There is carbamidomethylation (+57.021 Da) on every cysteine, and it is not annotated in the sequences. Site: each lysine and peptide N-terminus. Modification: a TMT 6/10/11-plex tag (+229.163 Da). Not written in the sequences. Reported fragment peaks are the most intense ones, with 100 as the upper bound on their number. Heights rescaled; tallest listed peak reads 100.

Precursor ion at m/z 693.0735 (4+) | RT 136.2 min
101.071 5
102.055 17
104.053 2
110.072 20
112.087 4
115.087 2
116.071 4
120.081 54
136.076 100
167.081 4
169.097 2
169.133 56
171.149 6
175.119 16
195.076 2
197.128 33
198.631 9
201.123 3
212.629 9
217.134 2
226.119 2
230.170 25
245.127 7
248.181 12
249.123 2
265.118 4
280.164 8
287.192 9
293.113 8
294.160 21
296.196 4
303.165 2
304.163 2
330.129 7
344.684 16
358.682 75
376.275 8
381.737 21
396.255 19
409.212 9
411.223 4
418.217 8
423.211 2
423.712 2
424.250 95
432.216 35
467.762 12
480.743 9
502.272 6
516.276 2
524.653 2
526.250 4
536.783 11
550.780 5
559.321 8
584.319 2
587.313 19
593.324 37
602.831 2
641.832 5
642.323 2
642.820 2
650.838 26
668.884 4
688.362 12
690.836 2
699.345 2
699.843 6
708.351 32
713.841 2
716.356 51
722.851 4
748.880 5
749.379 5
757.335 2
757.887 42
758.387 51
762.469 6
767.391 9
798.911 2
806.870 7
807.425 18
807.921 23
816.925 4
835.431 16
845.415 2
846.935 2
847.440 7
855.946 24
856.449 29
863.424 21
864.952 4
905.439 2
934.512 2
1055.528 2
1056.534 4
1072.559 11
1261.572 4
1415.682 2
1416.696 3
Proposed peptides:
1. GHYEFPVVDDLS(+79.97)S(+79.97)GDTKER: secure, 99%
PTMs: phosphorylation on S12 and phosphorylation on S13
Precursor error: +5.3 ppm
Share of listed intensity explained: 62%
Cleavages seen: 10 of 18
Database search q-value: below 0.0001
Observed mass: 2768.265 Da
Fragment ions: 102.055 imm. E | 110.072 imm. H | 112.087 imm. R-NH3 | 120.081 imm. F | 136.076 imm. Y | 169.133 internal PV-CO | 175.119 y1 | 197.128 internal PV | 212.629 b2²⁺ | 217.134 internal FP-CO | 230.170 whole tag | 245.127 internal FP | 265.118 internal YE-CO | 287.192 b1 | 293.113 internal YE | 294.160 b3²⁺ | 296.196 internal PVV | 304.163 y2 | 330.129 internal VDD | 358.682 b4²⁺ | 381.737 y4²⁺ | 396.255 a2 | 411.223 internal PVVD | 423.211 b5-H2O²⁺ | 423.712 b5-H2O²⁺ M+1 | 424.250 b2 | 432.216 b5²⁺ | 467.762 y6²⁺ | 480.743 b6²⁺ | 502.272 y7-H3PO4²⁺ | 526.250 internal PVVDD | 559.321 a3 | 587.313 b3 | 688.362 a4 | 716.356 b4 | 757.335 y11-H3PO4²⁺ | 762.469 y4 | 806.870 y12-H3PO4²⁺ | 835.431 a5 | 845.415 b5-H2O | 863.424 b5 | 934.512 y6

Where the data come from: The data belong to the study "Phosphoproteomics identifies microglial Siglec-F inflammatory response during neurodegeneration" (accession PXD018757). The origin of the sample is Mus musculus. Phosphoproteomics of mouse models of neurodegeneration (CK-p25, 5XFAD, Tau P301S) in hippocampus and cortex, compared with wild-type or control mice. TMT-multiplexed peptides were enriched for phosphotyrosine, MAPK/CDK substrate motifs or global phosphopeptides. Digestion of the proteins employed trypsin. Fragmentation: HCD.